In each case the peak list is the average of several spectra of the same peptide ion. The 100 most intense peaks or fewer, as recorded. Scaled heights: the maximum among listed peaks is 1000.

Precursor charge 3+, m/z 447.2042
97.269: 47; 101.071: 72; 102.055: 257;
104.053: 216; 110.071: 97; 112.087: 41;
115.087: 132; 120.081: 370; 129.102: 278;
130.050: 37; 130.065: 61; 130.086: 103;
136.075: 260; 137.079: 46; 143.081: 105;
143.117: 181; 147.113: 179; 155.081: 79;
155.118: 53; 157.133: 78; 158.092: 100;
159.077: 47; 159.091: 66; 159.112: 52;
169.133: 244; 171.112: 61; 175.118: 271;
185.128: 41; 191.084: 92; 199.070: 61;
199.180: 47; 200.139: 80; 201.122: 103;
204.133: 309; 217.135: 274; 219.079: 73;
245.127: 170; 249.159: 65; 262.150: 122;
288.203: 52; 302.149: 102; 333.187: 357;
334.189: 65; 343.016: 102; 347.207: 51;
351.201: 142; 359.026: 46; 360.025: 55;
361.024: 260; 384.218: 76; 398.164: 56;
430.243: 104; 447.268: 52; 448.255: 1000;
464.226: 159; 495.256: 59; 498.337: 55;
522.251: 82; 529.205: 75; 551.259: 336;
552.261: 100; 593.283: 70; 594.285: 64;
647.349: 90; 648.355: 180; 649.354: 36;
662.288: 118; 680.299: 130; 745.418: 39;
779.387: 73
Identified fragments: 101.071 a1, 102.055 E immonium, 104.053 M immonium, 112.087 R-NH3 immonium, 158.092 y1-NH3, 175.118 y1, 262.150 y2, 333.187 y3, 334.189 y3 iso1, 398.164 b4-H2O, 464.226 y4, 529.205 b5-H2O, 551.259 y5, 552.261 y5 iso1, 662.288 y6-H2O, 680.299 y6
Best hit: QAESMLESMASR, 99%
PTMs: none
Elemental formula: C52H90N16O21S2
Calculated monoisotopic mass: 1338.5908 Da
Share of listed intensity explained: 27%
Bond coverage: 6 of 11
Order not shown by the fragments: Q1-L6

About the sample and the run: Organism(s): Escherichia coli. The technique used to fragment the peptides was HCD.